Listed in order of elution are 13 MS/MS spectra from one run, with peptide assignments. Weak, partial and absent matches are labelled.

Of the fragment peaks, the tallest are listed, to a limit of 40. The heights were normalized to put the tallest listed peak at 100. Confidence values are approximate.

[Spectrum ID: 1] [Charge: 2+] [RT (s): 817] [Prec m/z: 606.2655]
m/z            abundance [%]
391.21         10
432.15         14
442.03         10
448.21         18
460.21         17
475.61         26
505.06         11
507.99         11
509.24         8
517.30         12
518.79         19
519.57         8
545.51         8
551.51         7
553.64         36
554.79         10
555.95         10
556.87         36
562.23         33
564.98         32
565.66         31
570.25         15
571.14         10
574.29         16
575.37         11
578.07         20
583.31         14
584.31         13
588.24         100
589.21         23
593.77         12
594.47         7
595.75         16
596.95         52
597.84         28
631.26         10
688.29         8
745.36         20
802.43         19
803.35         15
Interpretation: SSSFGGGGGGGGGGGR selected as M+1, probability 99%
Intensity explained: 30%
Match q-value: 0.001
Fragment assignments: {"prec-H2O²⁺": 596.95, "b7-H2O or y15²⁺": 562.23, "y11": 745.36, "y12": 802.43, "y14²⁺": 518.79, "b5-H2O": 448.21, "y6": 460.21, "y8": 574.29, "y7": 517.30, "y9": 631.26, "b4-H2O": 391.21, "y10": 688.29}

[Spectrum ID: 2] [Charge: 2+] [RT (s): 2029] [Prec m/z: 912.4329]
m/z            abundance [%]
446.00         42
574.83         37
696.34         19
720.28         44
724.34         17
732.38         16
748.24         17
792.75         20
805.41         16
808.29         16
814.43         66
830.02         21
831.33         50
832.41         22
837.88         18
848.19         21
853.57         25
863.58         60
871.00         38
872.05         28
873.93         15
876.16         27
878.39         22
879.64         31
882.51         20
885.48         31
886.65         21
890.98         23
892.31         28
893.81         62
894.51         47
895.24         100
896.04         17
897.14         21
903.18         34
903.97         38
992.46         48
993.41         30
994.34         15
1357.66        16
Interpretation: VNFANERPSGGGGGGGFSR selected as M+1, probability 90%
Intensity explained: 40%
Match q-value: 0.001
Fragment assignments: {"y11": 895.24, "b7-NH3": 814.43, "b7": 831.33, "y12": 992.46, "y13²⁺": 574.83, "prec-H2O²⁺": 903.18, "y12 M+1": 993.41, "y18-H2O²⁺": 853.57, "b7 M+1": 832.41, "y11-NH3": 878.39, "y15²⁺": 696.34, "y10": 808.29, "b15": 1357.66, "y17²⁺": 805.41}

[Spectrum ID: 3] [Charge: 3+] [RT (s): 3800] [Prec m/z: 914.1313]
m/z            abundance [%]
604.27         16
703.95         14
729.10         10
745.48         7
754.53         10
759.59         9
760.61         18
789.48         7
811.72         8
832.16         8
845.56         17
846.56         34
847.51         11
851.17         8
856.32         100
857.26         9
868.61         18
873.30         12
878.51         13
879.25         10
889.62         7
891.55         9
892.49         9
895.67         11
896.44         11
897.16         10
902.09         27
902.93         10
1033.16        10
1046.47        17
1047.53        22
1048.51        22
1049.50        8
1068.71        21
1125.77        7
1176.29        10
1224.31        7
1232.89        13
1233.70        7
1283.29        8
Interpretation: RANASQYGLAAGVFTNNLDTANTLTR selected as M+1, probability 90%
Intensity explained: 26%
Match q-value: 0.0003
Fragment assignments: {"b21²⁺": 1068.71, "b17²⁺": 868.61, "y5": 604.27, "b14²⁺": 703.95, "b24²⁺": 1232.89, "b20²⁺": 1033.16, "b23²⁺": 1176.29, "b15²⁺": 754.53, "y8": 891.55, "b25²⁺ or y25-H2O²⁺": 1283.29, "b16²⁺": 811.72, "b15-H2O²⁺": 745.48, "b22²⁺": 1125.77}

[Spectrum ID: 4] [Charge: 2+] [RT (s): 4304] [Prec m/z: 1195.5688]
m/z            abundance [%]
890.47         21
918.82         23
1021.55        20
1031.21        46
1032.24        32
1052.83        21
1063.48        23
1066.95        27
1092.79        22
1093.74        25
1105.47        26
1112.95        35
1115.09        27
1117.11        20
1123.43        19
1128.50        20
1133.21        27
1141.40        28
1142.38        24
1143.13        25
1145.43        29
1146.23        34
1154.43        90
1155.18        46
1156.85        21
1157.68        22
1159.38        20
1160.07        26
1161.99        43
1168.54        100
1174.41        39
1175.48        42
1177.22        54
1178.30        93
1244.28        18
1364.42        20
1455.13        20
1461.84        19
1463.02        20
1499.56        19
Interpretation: AWMIDSPDEINQVATISANGEK selected as M+1, probability 35%
Fragment assignments: {"y9": 890.47, "b13": 1499.56}

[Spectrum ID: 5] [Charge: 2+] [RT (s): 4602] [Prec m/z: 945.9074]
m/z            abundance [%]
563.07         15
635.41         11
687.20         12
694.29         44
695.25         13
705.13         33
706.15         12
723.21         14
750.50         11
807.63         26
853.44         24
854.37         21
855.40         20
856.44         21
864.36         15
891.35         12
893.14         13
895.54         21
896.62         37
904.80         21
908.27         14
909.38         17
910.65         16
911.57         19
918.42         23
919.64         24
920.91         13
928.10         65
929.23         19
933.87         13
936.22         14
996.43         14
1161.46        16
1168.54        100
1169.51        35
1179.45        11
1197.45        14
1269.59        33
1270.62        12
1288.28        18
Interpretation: EFDN[Deamidated]DTPYTIMFGPDK, probability 85%
Intensity explained: 36%
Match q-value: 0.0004
Fragment assignments: {"y10": 1168.54, "y6": 694.29, "y10 M+1": 1169.51, "b6-H2O": 705.13, "y11": 1269.59, "b10": 1197.45, "b6": 723.21, "y11 M+1": 1270.62, "b10-H2O": 1179.45, "y11²⁺": 635.41, "y13²⁺": 750.50}

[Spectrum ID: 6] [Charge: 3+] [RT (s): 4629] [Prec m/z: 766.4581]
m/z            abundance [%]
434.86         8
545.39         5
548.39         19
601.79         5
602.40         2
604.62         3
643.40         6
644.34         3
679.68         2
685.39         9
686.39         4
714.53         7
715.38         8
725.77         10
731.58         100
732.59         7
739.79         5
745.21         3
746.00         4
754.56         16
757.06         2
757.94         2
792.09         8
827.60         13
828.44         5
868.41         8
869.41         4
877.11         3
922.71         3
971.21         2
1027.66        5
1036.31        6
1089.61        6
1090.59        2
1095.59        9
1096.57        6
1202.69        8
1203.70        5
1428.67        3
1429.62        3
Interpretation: LLAGVTIAHGGVIPNIN[Deamidated]SVLLPK, probability 50%; or LLAGVTIAHGGVIPN[Deamidated]INSVLLPK, probability 35%
The peaks do not settle the modification site.
Fragment assignments for the first candidate: {"y10²⁺": 548.39, "y21-H2O³⁺ or y21-NH3³⁺": 685.39, "y10": 1095.59, "b13": 1202.69, "y10 M+1": 1096.57, "b12": 1089.61, "y21²⁺": 1036.31, "b13²⁺": 601.79, "b13 M+1": 1203.70, "b12²⁺": 545.39, "y18²⁺": 922.71, "b20²⁺": 971.21, "b12 M+1": 1090.59}

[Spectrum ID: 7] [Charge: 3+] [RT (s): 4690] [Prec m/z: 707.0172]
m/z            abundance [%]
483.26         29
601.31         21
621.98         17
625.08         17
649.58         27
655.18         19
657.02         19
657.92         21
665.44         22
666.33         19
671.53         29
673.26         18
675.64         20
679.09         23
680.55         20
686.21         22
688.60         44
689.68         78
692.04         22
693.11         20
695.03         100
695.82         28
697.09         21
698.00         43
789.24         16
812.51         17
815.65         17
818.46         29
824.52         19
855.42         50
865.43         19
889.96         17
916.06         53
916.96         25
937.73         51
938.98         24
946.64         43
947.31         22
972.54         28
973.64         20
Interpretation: IIILDEADSMTEDAQNALR selected as M+1, probability 65%
Fragment assignments: {"y8 or b17²⁺": 916.06, "y17²⁺": 946.64, "b18²⁺": 972.54, "b6-H2O": 679.09, "b6": 697.09, "y12²⁺": 675.64, "y16²⁺": 889.96}

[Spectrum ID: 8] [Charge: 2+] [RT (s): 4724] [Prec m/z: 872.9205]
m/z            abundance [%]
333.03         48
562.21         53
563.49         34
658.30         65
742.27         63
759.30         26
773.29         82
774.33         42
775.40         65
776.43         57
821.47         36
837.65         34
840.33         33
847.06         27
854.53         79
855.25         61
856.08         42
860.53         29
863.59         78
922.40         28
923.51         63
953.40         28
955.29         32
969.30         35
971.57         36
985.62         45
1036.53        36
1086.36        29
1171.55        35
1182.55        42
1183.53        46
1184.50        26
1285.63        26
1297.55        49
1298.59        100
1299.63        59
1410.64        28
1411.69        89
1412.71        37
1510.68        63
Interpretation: NFAIDFMMGGVSAAVSK, probability 85%
Intensity explained: 25%
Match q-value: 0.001
Fragment assignments: {"prec-H2O²⁺": 863.59, "y9": 775.40, "y15²⁺": 742.27, "y13": 1299.63, "y6": 562.21, "b3 or y3": 333.03, "b11": 1183.53, "b7-H2O": 821.47, "b8-NH3": 953.40}

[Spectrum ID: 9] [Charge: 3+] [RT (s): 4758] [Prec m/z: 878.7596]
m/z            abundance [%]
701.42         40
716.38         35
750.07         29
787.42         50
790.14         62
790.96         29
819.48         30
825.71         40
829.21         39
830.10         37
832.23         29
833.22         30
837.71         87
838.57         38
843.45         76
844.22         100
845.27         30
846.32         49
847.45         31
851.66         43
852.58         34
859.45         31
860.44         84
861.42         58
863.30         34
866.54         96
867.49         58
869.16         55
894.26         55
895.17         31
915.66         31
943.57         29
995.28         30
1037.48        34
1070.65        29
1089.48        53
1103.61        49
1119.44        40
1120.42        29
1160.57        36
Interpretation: ANLDDM[Oxidation]AVLTGGQVISEDQGLDLDK selected as M+1, probability 60%
Fragment assignments: {"y15²⁺": 787.42, "b8": 846.32, "b14²⁺": 701.42, "y10": 1119.44, "b8 M+1": 847.45, "y10 M+1": 1120.42, "y14-H2O²⁺": 750.07}

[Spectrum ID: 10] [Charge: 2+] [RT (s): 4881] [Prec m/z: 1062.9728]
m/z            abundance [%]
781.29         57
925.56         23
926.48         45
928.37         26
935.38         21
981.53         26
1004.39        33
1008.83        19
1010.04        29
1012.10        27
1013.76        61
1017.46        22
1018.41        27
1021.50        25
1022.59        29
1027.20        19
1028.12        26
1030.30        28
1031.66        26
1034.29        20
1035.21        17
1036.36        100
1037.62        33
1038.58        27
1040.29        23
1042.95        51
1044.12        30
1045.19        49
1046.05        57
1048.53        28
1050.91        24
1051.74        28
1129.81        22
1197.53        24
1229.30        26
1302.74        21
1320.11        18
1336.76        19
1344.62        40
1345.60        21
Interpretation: KFGGDTPYSIMFGPDIC[Carbamidomethyl]GY, probability 60%
Fragment assignments: {"y7": 781.29, "b12": 1344.62, "b10-H2O": 1048.53, "y8": 928.37, "b11": 1197.53, "b9-H2O": 935.38, "b12 M+1": 1345.60}

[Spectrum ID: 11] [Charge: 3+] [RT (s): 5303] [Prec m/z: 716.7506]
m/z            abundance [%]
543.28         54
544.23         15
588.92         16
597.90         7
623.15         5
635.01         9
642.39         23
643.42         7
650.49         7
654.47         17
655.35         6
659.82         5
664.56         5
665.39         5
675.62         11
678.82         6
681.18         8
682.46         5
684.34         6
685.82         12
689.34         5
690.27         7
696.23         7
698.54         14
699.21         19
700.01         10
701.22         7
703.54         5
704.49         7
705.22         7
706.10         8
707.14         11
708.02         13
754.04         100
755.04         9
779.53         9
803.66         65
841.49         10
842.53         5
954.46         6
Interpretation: PAIGVVELSQSIIQAVPLSAR, probability 90%
Intensity explained: 63%
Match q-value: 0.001
Fragment assignments: {"b15²⁺": 754.04, "b16²⁺": 803.66, "y5": 543.28, "y6": 642.39, "b13²⁺": 654.47, "b12-H2O²⁺": 588.92, "y5 M+1": 544.23, "y13²⁺": 685.82, "y8": 841.49, "b8": 779.53, "b12²⁺": 597.90, "y6 M+1": 643.42, "y9": 954.46, "y8 M+1": 842.53}

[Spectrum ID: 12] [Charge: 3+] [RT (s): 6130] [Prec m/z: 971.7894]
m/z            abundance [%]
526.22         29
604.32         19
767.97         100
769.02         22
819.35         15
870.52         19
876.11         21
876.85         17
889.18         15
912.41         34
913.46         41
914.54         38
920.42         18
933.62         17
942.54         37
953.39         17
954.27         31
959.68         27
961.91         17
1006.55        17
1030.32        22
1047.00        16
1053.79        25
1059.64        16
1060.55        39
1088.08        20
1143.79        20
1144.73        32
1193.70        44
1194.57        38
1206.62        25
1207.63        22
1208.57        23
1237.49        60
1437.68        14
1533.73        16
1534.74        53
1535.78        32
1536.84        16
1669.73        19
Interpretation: ATNGDTFLGGEDFDN[Deamidated]TLLEYLVSEYK selected as M+1, probability 40%; or ATN[Deamidated]GDTFLGGEDFDNTLLEYLVSEYK selected as M+1, probability 15%; or ATNGDTFLGGEDFDNTLLEYLVSEYK selected as M+2, probability 5%
Either deamidation, or the instrument picked a heavier isotope.
Fragment assignments for the first candidate: {"b23²⁺": 1237.49, "b22²⁺": 1193.70, "b21²⁺": 1144.73, "y4": 526.22, "y8": 1030.32, "y9": 1143.79, "b20²⁺": 1088.08, "b19²⁺": 1006.55, "y18²⁺": 1047.00}

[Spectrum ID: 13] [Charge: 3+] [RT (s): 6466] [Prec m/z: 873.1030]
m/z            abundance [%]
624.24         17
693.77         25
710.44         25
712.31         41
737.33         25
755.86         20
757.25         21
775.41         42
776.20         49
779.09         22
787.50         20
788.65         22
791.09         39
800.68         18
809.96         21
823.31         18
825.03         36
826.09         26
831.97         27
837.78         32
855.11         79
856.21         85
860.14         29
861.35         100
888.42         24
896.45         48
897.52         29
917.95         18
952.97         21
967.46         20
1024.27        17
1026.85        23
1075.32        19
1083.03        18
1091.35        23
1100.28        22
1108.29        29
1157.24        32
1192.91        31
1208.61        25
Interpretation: FSSLIQVPWEGATTMAALFEMASK selected as M+2, probability 90%
Intensity explained: 21%
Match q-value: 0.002
Fragment assignments: {"y8": 896.45, "b7": 775.41, "y6": 712.31, "b15²⁺": 825.03, "y8 M+1": 897.52, "y20²⁺": 1091.35, "b18²⁺": 952.97, "y9": 967.46}

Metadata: Protease for the digest: trypsin. These are CID spectra. Fragment masses are of low resolution, good to about 0.5 m/z.